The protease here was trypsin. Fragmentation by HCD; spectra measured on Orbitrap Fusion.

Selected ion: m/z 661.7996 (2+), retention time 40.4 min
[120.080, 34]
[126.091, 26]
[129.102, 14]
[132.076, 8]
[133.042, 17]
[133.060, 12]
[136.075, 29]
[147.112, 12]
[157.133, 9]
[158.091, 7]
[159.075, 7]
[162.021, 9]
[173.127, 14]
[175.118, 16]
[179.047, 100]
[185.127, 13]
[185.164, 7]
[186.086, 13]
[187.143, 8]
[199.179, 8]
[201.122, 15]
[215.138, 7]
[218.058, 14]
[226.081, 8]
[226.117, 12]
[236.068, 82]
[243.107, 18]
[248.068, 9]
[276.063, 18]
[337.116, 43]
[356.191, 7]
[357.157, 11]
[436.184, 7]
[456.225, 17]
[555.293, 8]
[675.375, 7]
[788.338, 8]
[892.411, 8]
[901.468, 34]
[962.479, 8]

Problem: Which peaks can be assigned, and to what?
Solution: imm. C(cam) = 133.042 | a2 = 157.133 | y1 = 179.047 | b2 = 185.127 | y2-H2O = 218.058 | PAG internal = 226.117 | y2 = 236.068 | y3 = 337.116 | PAGM internal = 357.157 | y4 = 436.184 | PAGMV internal = 456.225 | PAGMVV internal = 555.293 | b8 = 788.338

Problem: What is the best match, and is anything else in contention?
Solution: LASC(cam)PAGMVVTGC(cam)
Estimated confidence: high

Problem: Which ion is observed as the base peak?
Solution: m/z 179.047, ion y1, the last residue (C), charge 1+.

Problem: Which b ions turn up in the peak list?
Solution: b2 and b8.

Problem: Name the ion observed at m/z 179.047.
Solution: m/z 179.047, ion y1, the last residue (C), charge 1+.

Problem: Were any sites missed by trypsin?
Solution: The peptide contains none.